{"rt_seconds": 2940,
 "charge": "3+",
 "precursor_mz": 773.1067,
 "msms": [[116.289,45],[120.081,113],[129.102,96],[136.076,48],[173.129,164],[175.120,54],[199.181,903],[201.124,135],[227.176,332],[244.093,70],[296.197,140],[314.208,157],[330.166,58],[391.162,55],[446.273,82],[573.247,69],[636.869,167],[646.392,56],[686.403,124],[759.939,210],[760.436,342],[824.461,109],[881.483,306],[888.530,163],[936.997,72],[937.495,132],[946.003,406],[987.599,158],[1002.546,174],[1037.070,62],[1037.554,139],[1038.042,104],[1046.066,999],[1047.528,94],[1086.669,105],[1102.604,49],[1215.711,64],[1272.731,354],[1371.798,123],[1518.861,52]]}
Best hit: LISLENEFVGEVVKNTVASIR - good, 90%
Monoisotopic mass: 2316.2689 Da
Error: +12.7 ppm
Bonds covered: 17 of 20
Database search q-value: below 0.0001
Protein: Valine--tRNA ligase (valS, Q6LZP0)
Protein's organism: Methanococcus maripaludis
Measured neutral mass: 2316.298 Da
Order not fixed by the main ion series: T16-V17, A18-I20
Interpreted peaks: Imm-F = 120.081 | int(IS-CO) = 173.129 | y1 = 175.120 | a2 = 199.181 | int(IS) = 201.124 | b2 = 227.176 | int(EN) = 244.093 | b3-H2O = 296.197 | b3 = 314.208 | int(SLE) = 330.166 | int(NEF) = 391.162 | y4 = 446.273 | y12++ = 636.869 | y6 = 646.392 | y13++ = 686.403 | y14++ = 759.939 | y7 = 760.436 | y15++ = 824.461 | y16++ = 881.483 | y8 = 888.530 | y17-H2O++ = 936.997 | y17-NH3++ = 937.495 | y17++ = 946.003 | y9 = 987.599 | y18++ = 1002.546 | y19-NH3++ = 1037.554 | y19++ = 1046.066 | y10 = 1086.669 | y20++ = 1102.604 | y11 = 1215.711 | y12 = 1272.731 | y13 = 1371.798 | y14 = 1518.861

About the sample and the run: The study covers Nitratidesulfovibrio vulgaris str. Hildenborough and Methanococcus maripaludis S2. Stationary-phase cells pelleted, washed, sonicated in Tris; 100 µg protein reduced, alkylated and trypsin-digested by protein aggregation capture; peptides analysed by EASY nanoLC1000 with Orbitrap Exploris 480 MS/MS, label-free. Sample conditions: treatment: monoculture; material: whole cells; medium: CCMA medium, anaerobic, 37 °C; time: stationary phase. The protease used was trypsin. The peptide ions were fragmented by HCD; the mass spectrometer was Orbitrap Exploris 480.